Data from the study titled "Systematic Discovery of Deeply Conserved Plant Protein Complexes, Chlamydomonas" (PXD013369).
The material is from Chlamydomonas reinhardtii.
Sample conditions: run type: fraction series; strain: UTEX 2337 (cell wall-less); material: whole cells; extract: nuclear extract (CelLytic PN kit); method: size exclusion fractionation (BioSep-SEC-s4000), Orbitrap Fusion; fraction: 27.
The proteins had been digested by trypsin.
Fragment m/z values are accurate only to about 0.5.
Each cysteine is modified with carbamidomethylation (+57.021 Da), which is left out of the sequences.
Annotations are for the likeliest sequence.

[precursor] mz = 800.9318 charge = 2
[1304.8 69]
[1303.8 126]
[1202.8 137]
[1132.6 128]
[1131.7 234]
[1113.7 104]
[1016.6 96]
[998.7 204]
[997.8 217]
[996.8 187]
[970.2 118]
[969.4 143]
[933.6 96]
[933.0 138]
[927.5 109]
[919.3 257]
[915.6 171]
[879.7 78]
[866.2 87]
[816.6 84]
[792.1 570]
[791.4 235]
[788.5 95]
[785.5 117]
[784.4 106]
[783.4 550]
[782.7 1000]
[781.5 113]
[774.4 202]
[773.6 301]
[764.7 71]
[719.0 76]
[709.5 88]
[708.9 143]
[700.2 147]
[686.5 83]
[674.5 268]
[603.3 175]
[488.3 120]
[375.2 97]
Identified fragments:
* 375.2 = y(3)
* 488.3 = y(4)
* 603.3 = y(5)
* 674.5 = y(6)
* 915.6 = y(8)
* 1016.6 = y(9)
* 1131.7 = y(10)
* 1202.8 = y(11)
* 1303.8 = y(12)
* 708.9 = y(13)++
* 686.5 = b(7)
* 927.5 = b(9)
* 1113.7 = b(11)
* 785.5 = y(7)-NH3
* 781.5 = b(8)-H2O
* 792.1 = p-H2O++
* 1132.6 = y(10) M+1
* 1304.8 = y(12) M+1
Proposed peptide: ALLTADTLQADLEAR (prob. 99%)
Molecular formula: C68H117N19O25
Calculated mass: 1599.8468 Da
Precursor error: +1.4 ppm
Intensity explained: 39%
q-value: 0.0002
Protein match: PX domain-containing protein (CHLRE_10g462300v5, A0A2K3DBZ6)
Location: 620-634
Order not fixed by the main ion series: A1-L2, L8-Q9, E13-R15